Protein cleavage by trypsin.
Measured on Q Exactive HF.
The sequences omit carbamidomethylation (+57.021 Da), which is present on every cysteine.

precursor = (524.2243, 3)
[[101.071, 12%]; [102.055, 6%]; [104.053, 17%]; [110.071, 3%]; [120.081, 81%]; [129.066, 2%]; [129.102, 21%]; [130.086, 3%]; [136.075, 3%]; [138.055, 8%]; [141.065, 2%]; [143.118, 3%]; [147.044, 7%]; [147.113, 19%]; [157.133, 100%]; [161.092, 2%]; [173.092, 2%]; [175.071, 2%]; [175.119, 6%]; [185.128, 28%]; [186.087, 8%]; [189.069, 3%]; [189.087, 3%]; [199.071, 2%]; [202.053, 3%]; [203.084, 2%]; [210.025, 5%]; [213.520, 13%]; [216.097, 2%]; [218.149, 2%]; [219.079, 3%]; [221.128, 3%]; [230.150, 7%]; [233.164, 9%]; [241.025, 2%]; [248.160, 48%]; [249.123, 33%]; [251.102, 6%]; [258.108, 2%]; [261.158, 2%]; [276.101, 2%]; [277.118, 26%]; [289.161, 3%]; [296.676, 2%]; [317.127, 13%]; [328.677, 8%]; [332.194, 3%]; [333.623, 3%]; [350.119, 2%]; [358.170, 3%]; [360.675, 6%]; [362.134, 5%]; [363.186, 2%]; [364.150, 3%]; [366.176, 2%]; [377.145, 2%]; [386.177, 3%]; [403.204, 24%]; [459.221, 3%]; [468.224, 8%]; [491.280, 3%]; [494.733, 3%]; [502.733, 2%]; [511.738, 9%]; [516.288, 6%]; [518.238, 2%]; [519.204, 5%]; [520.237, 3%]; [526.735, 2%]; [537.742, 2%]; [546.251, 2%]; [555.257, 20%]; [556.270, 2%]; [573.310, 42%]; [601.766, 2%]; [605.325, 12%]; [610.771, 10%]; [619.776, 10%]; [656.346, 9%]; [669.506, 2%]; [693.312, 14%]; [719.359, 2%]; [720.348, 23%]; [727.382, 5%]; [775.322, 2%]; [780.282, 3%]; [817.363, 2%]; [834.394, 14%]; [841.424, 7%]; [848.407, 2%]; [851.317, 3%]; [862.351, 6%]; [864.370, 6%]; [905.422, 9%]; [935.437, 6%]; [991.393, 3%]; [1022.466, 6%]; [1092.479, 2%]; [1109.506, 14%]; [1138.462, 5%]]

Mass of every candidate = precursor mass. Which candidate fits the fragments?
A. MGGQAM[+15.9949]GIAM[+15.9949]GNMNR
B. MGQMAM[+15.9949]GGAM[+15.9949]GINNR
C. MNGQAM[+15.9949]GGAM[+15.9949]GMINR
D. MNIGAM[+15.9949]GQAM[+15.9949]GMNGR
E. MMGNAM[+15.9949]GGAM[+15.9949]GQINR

B, sequence MGQMAM[+15.9949]GGAM[+15.9949]GINNR. The b and y ions that match come to 3 for A, 15 for B, 2 for C, 1 for D and 3 for E.

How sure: firm
Marked peaks: 101.071 = immonium Q, 104.053 = immonium M, 175.119 = y1, 189.069 = b2, 289.161 = y2, 317.127 = b3, 328.677 = y6-CH4SO++, 360.675 = y6++, 386.177 = y3-NH3, 403.204 = y3, 494.733 = y10-CH4SO++, 516.288 = y4, 519.204 = b5, 526.735 = y10++, 573.310 = y5, 656.346 = y6-CH4SO, 720.348 = y6, 727.382 = y7-CH4SO, 780.282 = b8, 841.424 = y9-CH4SO, 848.407 = y8, 851.317 = b9, 905.422 = y9